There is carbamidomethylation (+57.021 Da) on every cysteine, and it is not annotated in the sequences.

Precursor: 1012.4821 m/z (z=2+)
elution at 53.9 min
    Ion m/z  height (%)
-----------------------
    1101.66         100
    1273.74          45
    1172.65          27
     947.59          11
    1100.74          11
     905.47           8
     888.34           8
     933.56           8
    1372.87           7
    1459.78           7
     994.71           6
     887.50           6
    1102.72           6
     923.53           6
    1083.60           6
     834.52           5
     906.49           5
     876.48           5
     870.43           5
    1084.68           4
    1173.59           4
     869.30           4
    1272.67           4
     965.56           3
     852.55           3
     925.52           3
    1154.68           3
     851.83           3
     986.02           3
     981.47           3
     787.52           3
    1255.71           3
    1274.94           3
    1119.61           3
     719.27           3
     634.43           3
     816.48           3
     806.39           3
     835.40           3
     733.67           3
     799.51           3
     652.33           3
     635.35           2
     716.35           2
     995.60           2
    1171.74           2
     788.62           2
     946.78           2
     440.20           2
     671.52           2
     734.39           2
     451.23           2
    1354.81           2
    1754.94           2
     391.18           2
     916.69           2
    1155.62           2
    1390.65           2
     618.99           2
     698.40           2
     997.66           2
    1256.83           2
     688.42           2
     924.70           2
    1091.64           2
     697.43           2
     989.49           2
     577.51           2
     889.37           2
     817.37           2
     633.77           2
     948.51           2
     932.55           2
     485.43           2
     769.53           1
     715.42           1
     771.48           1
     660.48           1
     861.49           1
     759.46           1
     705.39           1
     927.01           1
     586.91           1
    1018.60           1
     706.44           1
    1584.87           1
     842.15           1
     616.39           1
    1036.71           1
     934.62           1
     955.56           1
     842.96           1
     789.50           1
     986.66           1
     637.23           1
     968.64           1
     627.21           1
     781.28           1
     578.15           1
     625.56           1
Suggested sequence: SSFENSVTAPAGNQGHGLDK[Label:13C(6)15N(2)] (confidence 0.99)
Mods: a heavy SILAC label on K20; Chemical formula: C78[13C]6H130N24[15N]2O32; Calculated monoisotopic mass: 2022.9486 Da; Error: +0.5 ppm; Explained intensity: 59%; Backbone bonds with an ion: 9 of 19; Protein: Aconitate hydratase A (acnA, P63433); Location: 392-411; Taxon: Staphylococcus aureus
Annotation:
ion	m/z
y(8)	876.48
y(9)	933.56
y(11)	1101.66
y(12)	1172.65
y(13)	1273.74
y(14)	1372.87
y(15)	1459.78
y(16)^2	787.52
y(18)^2	925.52
b(4)	451.23
b(6)	652.33
b(8)	852.55
b(9)	923.53
y(11)-18	1083.60
y(12)-18	1154.68
y(13)-18	1255.71
b(7)-17	734.39
b(8)-18	834.52
b(9)-18	905.47
b(9) M+1	924.70
y(9) M+1	934.62
y(11) M+1	1102.72
y(12) M+1	1173.59
y(13)-18 M+1	1256.83
y(13) M+1	1274.94

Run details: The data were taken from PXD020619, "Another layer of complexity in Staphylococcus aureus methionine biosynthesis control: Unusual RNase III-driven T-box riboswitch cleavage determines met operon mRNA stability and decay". Organism(s): Staphylococcus aureus subsp. aureus str. Newman. Proteolysis was carried out with trypsin. Fragmentation was carried out by CID. Fragments were measured at unit resolution, so match them within 0.5 m/z.